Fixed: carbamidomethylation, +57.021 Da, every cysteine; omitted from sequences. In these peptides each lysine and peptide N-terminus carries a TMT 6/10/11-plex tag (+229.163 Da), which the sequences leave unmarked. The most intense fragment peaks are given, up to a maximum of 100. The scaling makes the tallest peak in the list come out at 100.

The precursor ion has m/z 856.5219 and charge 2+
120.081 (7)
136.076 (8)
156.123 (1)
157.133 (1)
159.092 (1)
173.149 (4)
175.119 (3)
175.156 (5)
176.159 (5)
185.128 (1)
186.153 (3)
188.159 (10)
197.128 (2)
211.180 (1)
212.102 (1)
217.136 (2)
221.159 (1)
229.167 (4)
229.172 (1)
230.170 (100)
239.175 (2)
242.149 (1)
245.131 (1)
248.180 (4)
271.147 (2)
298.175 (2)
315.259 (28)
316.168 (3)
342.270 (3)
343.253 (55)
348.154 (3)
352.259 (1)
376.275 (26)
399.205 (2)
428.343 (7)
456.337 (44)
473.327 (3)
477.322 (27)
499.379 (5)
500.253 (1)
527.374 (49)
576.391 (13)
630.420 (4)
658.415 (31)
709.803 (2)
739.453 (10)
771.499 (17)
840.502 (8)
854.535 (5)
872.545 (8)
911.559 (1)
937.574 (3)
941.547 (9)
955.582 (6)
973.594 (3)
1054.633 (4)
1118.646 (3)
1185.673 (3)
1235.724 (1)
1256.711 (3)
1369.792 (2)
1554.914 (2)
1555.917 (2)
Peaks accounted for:
m/z 136.08: imm(Y)
m/z 157.13: LA-28 internal
m/z 185.13: LA internal
m/z 217.14: ML-28 internal
m/z 230.17: intact tag
m/z 245.13: ML internal
m/z 315.26: a1
m/z 316.17: LAM internal
m/z 343.25: b1
m/z 376.28: y1
m/z 428.34: a2
m/z 456.34: b2
m/z 477.32: y2
m/z 499.38: a3
m/z 527.37: b3
m/z 576.39: y3
m/z 630.42: a4
m/z 658.42: b4
m/z 739.45: y4
m/z 771.50: b5
m/z 840.50: y5
m/z 854.54: b6-18
m/z 872.55: b6
m/z 941.55: y6
m/z 955.58: b7-18
m/z 973.59: b7
m/z 1054.63: y7
m/z 1118.65: b8-18
m/z 1185.67: y8
m/z 1235.72: b9
m/z 1256.71: y9
m/z 1369.79: y10
Top hit: LLAMLTTYVTK, 0.99
Calculated mass: 1711.0360 Da
Mass error: -3.9 ppm
Bond coverage: 10 of 10
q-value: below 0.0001
Protein's organism: Mus musculus
Precursor neutral mass: 1711.029 Da
Order not shown by the fragments: none

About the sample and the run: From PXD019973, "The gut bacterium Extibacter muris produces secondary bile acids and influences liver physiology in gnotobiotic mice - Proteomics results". In terms of species, the sample is from Mus musculus. Sample details: material: liver. Enzyme used for proteolysis: trypsin. Mass spectrometer used: Q Exactive HF.